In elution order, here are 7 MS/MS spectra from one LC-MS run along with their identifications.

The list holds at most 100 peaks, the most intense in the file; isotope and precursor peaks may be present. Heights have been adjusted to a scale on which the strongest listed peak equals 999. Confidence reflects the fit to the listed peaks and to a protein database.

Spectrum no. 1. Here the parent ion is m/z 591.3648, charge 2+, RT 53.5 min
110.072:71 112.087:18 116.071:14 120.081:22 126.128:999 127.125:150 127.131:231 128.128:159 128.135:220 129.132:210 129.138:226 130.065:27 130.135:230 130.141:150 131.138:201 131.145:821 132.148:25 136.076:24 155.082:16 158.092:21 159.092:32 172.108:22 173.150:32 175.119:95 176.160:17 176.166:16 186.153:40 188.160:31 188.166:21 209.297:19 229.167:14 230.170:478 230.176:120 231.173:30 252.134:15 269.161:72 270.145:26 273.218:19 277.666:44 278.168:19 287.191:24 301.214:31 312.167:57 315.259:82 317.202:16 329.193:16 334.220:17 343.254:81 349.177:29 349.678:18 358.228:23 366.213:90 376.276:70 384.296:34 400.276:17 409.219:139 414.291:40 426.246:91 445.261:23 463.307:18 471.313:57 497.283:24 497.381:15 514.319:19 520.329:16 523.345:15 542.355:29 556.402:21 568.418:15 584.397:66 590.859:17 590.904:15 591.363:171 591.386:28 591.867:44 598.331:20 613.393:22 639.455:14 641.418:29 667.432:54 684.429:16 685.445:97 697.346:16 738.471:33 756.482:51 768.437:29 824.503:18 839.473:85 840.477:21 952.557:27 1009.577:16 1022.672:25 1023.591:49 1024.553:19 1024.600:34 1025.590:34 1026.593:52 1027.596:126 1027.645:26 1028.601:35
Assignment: [TMT6plex]-IAGLTAPPGR
Confidence in the match: 99%
Chemical formula: C50[13C]4H93N14[15N]O14; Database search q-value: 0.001
Annotation: 126.128 [tag reporter], 131.145 [tag reporter], 230.170 [whole tag], 127.131 [tag reporter], 130.135 [tag reporter], 129.138 [tag reporter], 128.135 [tag reporter], 129.132 [tag reporter], 131.138 [tag reporter], 591.363 [precursor²⁺], 128.128 [tag reporter], 130.141 [tag reporter], 127.125 [tag reporter], 409.219 [y4-NH3], 685.445 [b5], 175.119 [y1], 426.246 [y4], 839.473 [y9], 315.259 [a1], 343.254 [b1], 584.397 [b4], 471.313 [b3], 312.167 [y3-NH3], 667.432 [b5-H2O], 756.482 [b6], 591.867 [precursor²⁺ isotope], 414.291 [b2], 738.471 [b6-H2O], 231.173 [whole tag isotope], 768.437 [y8], 270.145 [internal TAP], 132.148 [tag reporter isotope], 497.283 [y5], 556.402 [a4], 840.477 [y9 isotope], 158.092 [y1-NH3], 598.331 [y6], 112.087 [imm R-NH3], 329.193 [y3], 252.134 [internal PPG]

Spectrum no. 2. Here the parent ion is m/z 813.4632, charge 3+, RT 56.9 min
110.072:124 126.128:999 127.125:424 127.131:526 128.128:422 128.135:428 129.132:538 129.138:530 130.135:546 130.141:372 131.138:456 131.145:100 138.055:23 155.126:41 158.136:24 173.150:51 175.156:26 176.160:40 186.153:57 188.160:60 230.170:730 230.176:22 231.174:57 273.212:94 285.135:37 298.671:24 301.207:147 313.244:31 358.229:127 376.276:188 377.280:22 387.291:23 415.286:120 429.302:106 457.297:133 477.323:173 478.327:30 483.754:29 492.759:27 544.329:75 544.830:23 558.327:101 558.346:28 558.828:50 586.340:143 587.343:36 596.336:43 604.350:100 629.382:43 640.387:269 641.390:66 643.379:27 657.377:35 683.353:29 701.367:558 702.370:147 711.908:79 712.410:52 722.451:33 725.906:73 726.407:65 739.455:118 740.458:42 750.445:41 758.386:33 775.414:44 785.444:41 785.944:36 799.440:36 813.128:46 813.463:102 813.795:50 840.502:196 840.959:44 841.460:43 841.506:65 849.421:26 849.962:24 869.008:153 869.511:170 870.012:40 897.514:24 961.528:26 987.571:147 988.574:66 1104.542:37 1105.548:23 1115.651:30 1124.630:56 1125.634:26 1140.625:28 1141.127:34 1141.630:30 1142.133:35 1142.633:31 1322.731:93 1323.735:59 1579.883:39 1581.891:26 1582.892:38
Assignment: [TMT6plex]-AGVEN[Deamidated]GK[TMT6plex]PTHFTVYTK[TMT6plex] as its M+1 isotope
Confidence in the match: 90%
Chemical formula: C103[13C]12H180N23[15N]3O31
Annotation: 126.128 [tag reporter], 230.170 [whole tag], 701.367 [b5], 130.135 [tag reporter], 129.132 [tag reporter], 129.138 [tag reporter], 127.131 [tag reporter], 131.138 [tag reporter], 128.135 [tag reporter], 127.125 [tag reporter], 128.128 [tag reporter], 130.141 [tag reporter], 640.387 [y3], 840.502 [y5], 376.276 [y1], 477.323 [y2], 869.511 [y11²⁺ isotope], 869.008 [y11²⁺], 301.207 [b1], 702.370 [b5 isotope], 987.571 [y6], 586.340 [b4], 457.297 [b3], 358.229 [b2], 110.072 [imm H], 415.286 [internal GK[TMT6plex]], 739.455 [y4], 429.302 [a3], 813.463 [precursor³⁺ isotope], 558.327 [b7²⁺], 131.145 [tag reporter], 273.212 [a1], 1322.731 [y9], 725.906 [b10²⁺], 641.390 [y3 isotope], 988.574 [y6 isotope], 726.407 [b10²⁺ isotope], 841.506 [y5 isotope], 1323.735 [y9 isotope], 231.174 [whole tag isotope], 1124.630 [y7], 558.828 [b7²⁺ isotope], 813.795 [precursor³⁺ 2nd isotope], 813.128 [precursor³⁺], 840.959 [b12-H2O²⁺], 841.460 [b12-H2O²⁺ isotope], 740.458 [y4 isotope], 870.012 [y11²⁺ 2nd isotope], 285.135 [internal HF], 799.440 [b11²⁺], 587.343 [b4 isotope], 657.377 [b9²⁺], 758.386 [b6], 1115.651 [b7], 478.327 [y2 isotope], 683.353 [b5-H2O], 558.346 [a4], 1125.634 [y7 isotope], 849.962 [b12²⁺], 387.291 [internal GK[TMT6plex]-CO], 377.280 [y1 isotope]

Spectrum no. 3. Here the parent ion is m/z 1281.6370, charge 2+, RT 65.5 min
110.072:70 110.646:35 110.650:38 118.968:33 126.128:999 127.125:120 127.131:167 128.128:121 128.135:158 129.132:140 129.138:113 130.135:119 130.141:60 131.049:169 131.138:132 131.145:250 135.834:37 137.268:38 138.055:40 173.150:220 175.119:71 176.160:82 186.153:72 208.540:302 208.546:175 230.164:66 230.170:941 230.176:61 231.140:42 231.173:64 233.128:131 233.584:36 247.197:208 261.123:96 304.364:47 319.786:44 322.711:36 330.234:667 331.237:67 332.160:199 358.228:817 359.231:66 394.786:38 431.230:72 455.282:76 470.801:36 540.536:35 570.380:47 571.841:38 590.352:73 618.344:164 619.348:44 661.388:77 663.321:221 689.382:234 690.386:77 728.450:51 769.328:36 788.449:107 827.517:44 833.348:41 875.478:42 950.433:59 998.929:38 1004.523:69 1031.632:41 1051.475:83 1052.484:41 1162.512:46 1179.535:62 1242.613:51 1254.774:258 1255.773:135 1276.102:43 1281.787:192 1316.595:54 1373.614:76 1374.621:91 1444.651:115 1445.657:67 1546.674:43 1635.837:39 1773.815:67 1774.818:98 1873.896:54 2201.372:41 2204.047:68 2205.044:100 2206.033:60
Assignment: [TMT6plex]-QPYAVSELAGHQTSAESWGTGR as its M+1 isotope
Confidence in the match: 99%
Chemical formula: C108[13C]4H170N31[15N]O37; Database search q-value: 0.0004
Annotation: 126.128 [tag reporter], 230.170 [whole tag], 358.228 [b1], 330.234 [a1], 131.145 [tag reporter], 689.382 [b4], 663.321 [y6], 332.160 [internal PYA], 127.131 [tag reporter], 618.344 [b3], 128.135 [tag reporter], 129.132 [tag reporter], 131.138 [tag reporter], 233.128 [internal PY-CO], 128.128 [tag reporter], 127.125 [tag reporter], 130.135 [tag reporter], 1444.651 [y14], 129.138 [tag reporter], 788.449 [b5], 2205.044 [y21 isotope], 1774.818 [y17 isotope], 261.123 [internal PY], 1374.621 [y13 isotope], 1051.475 [y10], 661.388 [a4], 690.386 [b4 isotope], 455.282 [b2], 1373.614 [y13], 590.352 [a3], 431.230 [internal PYAV], 175.119 [y1], 110.072 [imm H], 1004.523 [b7], 2204.047 [y21], 331.237 [a1 isotope], 1773.815 [y17], 1445.657 [y14 isotope], 359.231 [b1 isotope], 231.173 [whole tag isotope], 1179.535 [y11], 130.141 [tag reporter], 2206.033 [y21 2nd isotope], 950.433 [y9], 1316.595 [y12], 1162.512 [y11-NH3], 619.348 [b3 isotope], 875.478 [b6], 1052.484 [y10 isotope]

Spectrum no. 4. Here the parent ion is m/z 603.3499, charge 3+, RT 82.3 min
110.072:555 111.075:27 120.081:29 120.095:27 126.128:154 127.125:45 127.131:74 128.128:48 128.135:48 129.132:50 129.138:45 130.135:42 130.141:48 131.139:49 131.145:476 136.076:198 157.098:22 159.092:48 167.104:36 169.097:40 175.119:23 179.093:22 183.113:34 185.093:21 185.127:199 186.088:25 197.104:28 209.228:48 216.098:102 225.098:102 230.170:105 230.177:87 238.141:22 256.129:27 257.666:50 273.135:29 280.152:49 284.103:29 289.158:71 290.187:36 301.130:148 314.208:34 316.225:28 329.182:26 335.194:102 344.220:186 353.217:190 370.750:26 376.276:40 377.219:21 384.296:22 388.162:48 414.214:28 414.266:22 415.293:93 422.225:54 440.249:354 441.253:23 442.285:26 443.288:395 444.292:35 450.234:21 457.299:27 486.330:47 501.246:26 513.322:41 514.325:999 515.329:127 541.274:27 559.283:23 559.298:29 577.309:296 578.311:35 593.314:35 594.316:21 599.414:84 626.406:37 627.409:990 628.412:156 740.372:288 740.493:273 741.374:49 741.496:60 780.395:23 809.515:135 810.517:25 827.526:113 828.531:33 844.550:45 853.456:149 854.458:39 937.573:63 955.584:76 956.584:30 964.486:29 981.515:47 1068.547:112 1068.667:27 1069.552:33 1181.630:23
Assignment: [TMT6plex]-LNGILADEM[Oxidation]GLGK[TMT6plex] as its M+3 isotope
Confidence in the match: 85%
Competing matches: [TMT6plex]-INGILADEM[Oxidation]GLGK[TMT6plex] as its M+3 isotope - 10%
Mass alone cannot separate the I and L versions.
Chemical formula: C73[13C]8H139N17[15N]2O24S
Annotation (top candidate): 514.325 [b3], 627.409 [b4], 131.145 [tag reporter], 440.249 [y6²⁺], 740.493 [b5], 628.412 [b4 isotope], 126.128 [tag reporter], 515.329 [b3 isotope], 230.170 [whole tag], 415.293 [y2-H2O], 599.414 [a4], 127.131 [tag reporter], 741.496 [b5 isotope], 129.132 [tag reporter], 131.139 [tag reporter], 130.141 [tag reporter], 128.135 [tag reporter], 128.128 [tag reporter], 486.330 [a3], 127.125 [tag reporter], 129.138 [tag reporter], 130.135 [tag reporter], 376.276 [y1], 457.299 [b2]

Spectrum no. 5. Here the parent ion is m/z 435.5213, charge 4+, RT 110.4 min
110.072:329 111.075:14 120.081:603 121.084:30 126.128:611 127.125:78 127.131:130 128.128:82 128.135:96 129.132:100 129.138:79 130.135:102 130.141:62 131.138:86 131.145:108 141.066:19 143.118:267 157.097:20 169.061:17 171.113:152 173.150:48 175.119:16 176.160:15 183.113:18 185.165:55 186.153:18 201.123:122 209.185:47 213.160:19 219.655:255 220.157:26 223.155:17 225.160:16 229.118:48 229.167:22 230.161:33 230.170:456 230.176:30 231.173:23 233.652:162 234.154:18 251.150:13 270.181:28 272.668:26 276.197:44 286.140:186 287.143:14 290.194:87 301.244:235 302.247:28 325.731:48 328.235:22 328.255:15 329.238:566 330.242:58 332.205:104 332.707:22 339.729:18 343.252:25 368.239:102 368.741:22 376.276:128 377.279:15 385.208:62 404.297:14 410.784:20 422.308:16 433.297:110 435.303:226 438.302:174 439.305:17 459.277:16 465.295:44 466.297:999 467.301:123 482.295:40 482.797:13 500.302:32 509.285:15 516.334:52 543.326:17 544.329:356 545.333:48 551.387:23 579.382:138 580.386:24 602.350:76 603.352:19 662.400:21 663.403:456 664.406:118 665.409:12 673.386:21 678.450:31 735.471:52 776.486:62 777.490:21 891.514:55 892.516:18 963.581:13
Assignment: [TMT6plex]-VHLVGIDIFT[Dehydrated]GK[TMT6plex]
Confidence in the match: 90%
Chemical formula: C77[13C]8H137N17[15N]2O19; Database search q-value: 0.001
Annotation: 466.297 [b2], 126.128 [tag reporter], 120.081 [imm F], 329.238 [b1], 663.403 [y4], 230.170 [whole tag], 110.072 [imm H], 143.118 [internal GI-CO], 301.244 [a1], 286.140 [internal GID], 438.302 [a2], 233.652 [b2²⁺], 171.113 [internal GI], 579.382 [b3], 127.131 [tag reporter], 376.276 [y1], 467.301 [b2 isotope], 201.123 [internal ID-CO], 664.406 [y4 isotope], 433.297 [y2], 131.145 [tag reporter], 332.205 [y4²⁺], 368.239 [b5²⁺], 130.135 [tag reporter], 129.132 [tag reporter], 128.135 [tag reporter], 290.194 [b3²⁺], 131.138 [tag reporter], 128.128 [tag reporter], 129.138 [tag reporter], 127.125 [tag reporter], 130.141 [tag reporter], 776.486 [y5], 385.208 [internal VGID], 330.242 [b1 isotope], 891.514 [y6], 185.165 [internal LV-CO], 516.334 [y3], 735.471 [b5], 229.118 [internal ID], 482.295 [b7²⁺], 678.450 [b4], 121.084 [imm F isotope], 270.181 [internal LVG], 302.247 [a1 isotope], 580.386 [b3 isotope], 231.173 [whole tag isotope], 551.387 [a3], 368.741 [b5²⁺ isotope], 332.707 [y4²⁺ isotope], 777.490 [y5 isotope], 157.097 [internal VG], 213.160 [internal LV], 141.066 [internal T[Dehydrated]G], 892.516 [y6 isotope], 339.729 [b4²⁺], 234.154 [b2²⁺ isotope], 439.305 [a2 isotope], 223.155 [internal HL-CO], 377.279 [y1 isotope], 287.143 [internal GID isotope], 111.075 [imm H isotope], 251.150 [internal HL], 482.797 [b7²⁺ isotope], 963.581 [b7], 665.409 [y4 2nd isotope]

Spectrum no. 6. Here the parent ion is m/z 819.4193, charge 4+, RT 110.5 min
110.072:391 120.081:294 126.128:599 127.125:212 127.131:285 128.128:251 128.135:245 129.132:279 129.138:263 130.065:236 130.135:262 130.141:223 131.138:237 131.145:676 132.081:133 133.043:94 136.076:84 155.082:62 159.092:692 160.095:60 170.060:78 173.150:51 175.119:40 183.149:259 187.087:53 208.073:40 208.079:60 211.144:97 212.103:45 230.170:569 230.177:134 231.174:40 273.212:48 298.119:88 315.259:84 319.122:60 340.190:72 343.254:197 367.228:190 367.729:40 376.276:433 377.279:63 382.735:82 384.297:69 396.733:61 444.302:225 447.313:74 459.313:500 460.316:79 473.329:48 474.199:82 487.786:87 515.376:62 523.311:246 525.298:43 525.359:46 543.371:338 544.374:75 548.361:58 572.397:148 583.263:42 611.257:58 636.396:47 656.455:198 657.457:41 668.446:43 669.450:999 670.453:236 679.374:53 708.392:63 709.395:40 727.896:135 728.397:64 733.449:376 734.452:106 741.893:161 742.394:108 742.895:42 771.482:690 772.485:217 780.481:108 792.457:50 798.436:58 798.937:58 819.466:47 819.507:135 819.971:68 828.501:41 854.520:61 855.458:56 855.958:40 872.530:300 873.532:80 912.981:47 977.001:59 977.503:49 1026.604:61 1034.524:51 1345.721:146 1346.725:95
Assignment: [TMT6plex]-LTVIDTPGFGDHINNENC[Carbamidomethyl]WQPIM[Oxidation]K[TMT6plex] as its M+1 isotope
Confidence in the match: 99%
Chemical formula: C139[13C]8H227N35[15N]2O43S2; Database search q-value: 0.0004
Annotation: 669.450 [y4-CH4SO], 159.092 [imm W], 771.482 [b5], 131.145 [tag reporter], 126.128 [tag reporter], 230.170 [whole tag], 459.313 [y2-CH4SO], 376.276 [y1], 110.072 [imm H], 733.449 [y4], 543.371 [b3], 872.530 [b6], 120.081 [imm F], 127.131 [tag reporter], 129.132 [tag reporter], 129.138 [tag reporter], 130.135 [tag reporter], 183.149 [internal PI-CO], 128.128 [tag reporter], 523.311 [y2], 128.135 [tag reporter], 131.138 [tag reporter], 670.453 [y4-CH4SO isotope], 444.302 [b2], 130.141 [tag reporter], 772.485 [b5 isotope], 127.125 [tag reporter], 656.455 [b4], 343.254 [b1], 367.228 [y4²⁺], 741.893 [b12²⁺], 572.397 [y3-CH4SO], 1345.721 [b11], 742.394 [b12²⁺ isotope], 734.452 [y4 isotope], 211.144 [internal PI], 1346.725 [b11 isotope], 133.043 [imm C(cam)], 315.259 [a1], 474.199 [internal PGFGD], 873.532 [b6 isotope], 460.316 [y2-CH4SO isotope], 544.374 [b3 isotope], 377.279 [y1 isotope], 515.376 [a3], 155.082 [internal PG], 854.520 [b6-H2O], 1026.604 [b8], 160.095 [imm W isotope], 977.001 [b16²⁺], 798.937 [b13²⁺ isotope], 611.257 [internal PGFGDH], 798.436 [b13²⁺], 855.458 [b14²⁺], 977.503 [b16²⁺ isotope], 636.396 [y3], 525.359 [b3-H2O], 742.895 [b12²⁺ 2nd isotope], 657.457 [b4 isotope], 855.958 [b14²⁺ isotope], 231.174 [whole tag isotope], 367.729 [y4²⁺ isotope]

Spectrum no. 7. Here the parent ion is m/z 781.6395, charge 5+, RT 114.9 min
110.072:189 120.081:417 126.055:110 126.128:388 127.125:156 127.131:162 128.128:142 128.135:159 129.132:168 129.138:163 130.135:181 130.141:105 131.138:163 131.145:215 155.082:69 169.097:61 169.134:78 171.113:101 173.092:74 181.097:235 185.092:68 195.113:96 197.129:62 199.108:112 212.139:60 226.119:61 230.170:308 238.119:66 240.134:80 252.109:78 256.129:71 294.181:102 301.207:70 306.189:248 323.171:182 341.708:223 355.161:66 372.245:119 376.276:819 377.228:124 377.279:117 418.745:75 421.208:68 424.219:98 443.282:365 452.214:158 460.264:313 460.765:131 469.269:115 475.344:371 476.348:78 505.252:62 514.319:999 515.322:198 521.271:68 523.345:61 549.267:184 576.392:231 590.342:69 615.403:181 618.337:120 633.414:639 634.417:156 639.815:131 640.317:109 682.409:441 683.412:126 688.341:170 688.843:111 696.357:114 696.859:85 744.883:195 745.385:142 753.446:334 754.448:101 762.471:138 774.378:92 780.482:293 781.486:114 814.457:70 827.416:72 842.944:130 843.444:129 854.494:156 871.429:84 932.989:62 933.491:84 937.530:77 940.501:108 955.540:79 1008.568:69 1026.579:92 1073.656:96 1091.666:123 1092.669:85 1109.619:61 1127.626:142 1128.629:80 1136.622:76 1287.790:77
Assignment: [TMT6plex]-AAAAPAATTATPPPEGAPPQPGVHNLPVPTLFGTVK[TMT6plex] as its M+2 isotope
Confidence in the match: 90%
Chemical formula: C173[13C]8H287N43[15N]2O50; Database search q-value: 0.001
Annotation: 514.319 [b4], 376.276 [y1], 633.414 [y4], 682.409 [b6], 120.081 [imm F], 126.128 [tag reporter], 475.344 [y2], 443.282 [b3], 753.446 [b7], 230.170 [whole tag], 181.097 [internal TP-H2O], 576.392 [y3], 131.145 [tag reporter], 515.322 [b4 isotope], 110.072 [imm H], 549.267 [internal PPPEGA], 323.171 [internal PPQ], 615.403 [y4-H2O], 130.135 [tag reporter], 129.132 [tag reporter], 129.138 [tag reporter], 131.138 [tag reporter], 127.131 [tag reporter], 128.135 [tag reporter], 452.214 [internal PPEGA], 127.125 [tag reporter], 854.494 [b8], 634.417 [y4 isotope], 1127.626 [b11], 128.128 [tag reporter], 762.471 [y5-H2O], 683.412 [b6 isotope], 1091.666 [y8], 618.337 [internal PGVHNL], 372.245 [b2], 377.279 [y1 isotope], 199.108 [internal TP], 130.141 [tag reporter], 294.181 [internal PVP], 754.448 [b7 isotope], 171.113 [internal TP-CO], 1073.656 [y8-H2O], 195.113 [internal PP], 1026.579 [b10], 1092.669 [y8 isotope], 1128.629 [b11 isotope], 240.134 [internal AAP], 955.540 [b9], 169.134 [internal PV-CO], 252.109 [internal HN], 476.348 [y2 isotope], 1287.790 [y10], 937.530 [b9-H2O], 173.092 [internal AT], 301.207 [b1], 1008.568 [b10-H2O], 155.082 [internal PG], 421.208 [internal PPPE], 355.161 [internal PEGA], 197.129 [internal PV], 505.252 [internal PGVHN], 226.119 [internal PQ], 169.097 [internal AP], 1109.619 [b11-H2O]

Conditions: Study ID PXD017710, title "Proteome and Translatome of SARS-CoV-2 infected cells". The sample comes from Homo sapiens. Experimental condition: run type: fraction series; material: cells; fraction: 7. Protease: trypsin. These are HCD spectra acquired on Q Exactive HF.